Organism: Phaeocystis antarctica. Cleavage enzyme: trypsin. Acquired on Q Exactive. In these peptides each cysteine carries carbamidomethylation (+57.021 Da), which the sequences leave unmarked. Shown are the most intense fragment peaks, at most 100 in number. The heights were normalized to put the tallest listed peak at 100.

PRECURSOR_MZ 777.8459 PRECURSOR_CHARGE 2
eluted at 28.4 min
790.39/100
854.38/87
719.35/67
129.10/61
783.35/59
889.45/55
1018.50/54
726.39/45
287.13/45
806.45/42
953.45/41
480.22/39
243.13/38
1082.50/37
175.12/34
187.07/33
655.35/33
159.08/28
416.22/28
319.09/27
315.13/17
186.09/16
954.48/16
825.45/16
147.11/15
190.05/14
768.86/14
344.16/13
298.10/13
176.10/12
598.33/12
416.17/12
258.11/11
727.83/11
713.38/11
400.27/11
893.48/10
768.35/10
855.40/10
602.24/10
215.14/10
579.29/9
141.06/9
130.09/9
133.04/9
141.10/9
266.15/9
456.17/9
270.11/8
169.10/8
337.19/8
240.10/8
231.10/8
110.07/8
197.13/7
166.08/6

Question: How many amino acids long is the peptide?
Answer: Residues: 15.

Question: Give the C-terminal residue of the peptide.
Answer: That is arginine (R).

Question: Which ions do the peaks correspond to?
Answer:
159.08	a2
175.12	y1
187.07	b2
270.11	b3-H2O
287.13	int(TGQ)
315.13	int(GQE)
416.17	int(ETGQ)
416.22	y4-CH4SO
456.17	b5-NH3
480.22	y4
579.29	y5
602.24	b6
719.35	y7-CH4SO
783.35	y7
790.39	y8-CH4SO
854.38	y8
889.45	y9-CH4SO
953.45	y9
1082.50	y10

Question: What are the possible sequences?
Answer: GETGQEVAGM(+15.99)VSAM(+15.99)R
Reliability: 99%

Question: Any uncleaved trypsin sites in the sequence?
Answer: None present.

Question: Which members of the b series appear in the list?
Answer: b2 and b6.